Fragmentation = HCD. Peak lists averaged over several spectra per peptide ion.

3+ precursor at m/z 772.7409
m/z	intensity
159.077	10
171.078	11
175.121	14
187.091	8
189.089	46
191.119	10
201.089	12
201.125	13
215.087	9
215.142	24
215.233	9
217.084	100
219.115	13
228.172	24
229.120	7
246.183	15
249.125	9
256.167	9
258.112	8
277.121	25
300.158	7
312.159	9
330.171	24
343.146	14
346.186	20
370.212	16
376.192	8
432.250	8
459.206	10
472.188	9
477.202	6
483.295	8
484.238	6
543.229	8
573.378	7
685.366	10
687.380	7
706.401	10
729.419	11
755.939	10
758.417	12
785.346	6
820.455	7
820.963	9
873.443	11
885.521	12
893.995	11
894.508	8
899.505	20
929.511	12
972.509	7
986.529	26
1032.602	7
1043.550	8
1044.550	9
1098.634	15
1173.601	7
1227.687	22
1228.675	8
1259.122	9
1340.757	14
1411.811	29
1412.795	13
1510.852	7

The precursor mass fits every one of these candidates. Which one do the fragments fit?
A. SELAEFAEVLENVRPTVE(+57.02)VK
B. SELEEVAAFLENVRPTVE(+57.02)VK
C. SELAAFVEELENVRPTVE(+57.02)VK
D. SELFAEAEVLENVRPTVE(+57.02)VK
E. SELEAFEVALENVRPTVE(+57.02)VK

E
The counts of b and y ions that match are 11 for A, 11 for B, 9 for C, 10 for D and 17 for E.

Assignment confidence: 0.99
Fragment assignments: y2 at 246.183, y3 at 432.250, y6 at 729.419, y7 at 885.521, y9 at 1098.634, y10 at 1227.687, y11 at 1340.757, y12 at 1411.811, y12++ at 706.401, y13 at 1510.852, y13++ at 755.939, y14++ at 820.455, y15++ at 893.995, y16++ at 929.511, b2 at 217.084, b3 at 330.171, b4 at 459.206, y2-H2O at 228.172, b3-H2O at 312.159, a2 at 189.089, internal-AF-CO at 191.119, internal-EA at 201.089, internal-TV at 201.125, internal-AF at 219.115, internal-EV at 229.120, internal-FE-CO at 249.125, internal-FE at 277.121, internal-EVA at 300.158, internal-FEV at 376.192, internal-EAFE at 477.202, internal-PTVE(+57.02) at 484.238, y14++ isotope at 820.963, y15++ isotope at 894.508, y10 isotope at 1228.675, y12 isotope at 1412.795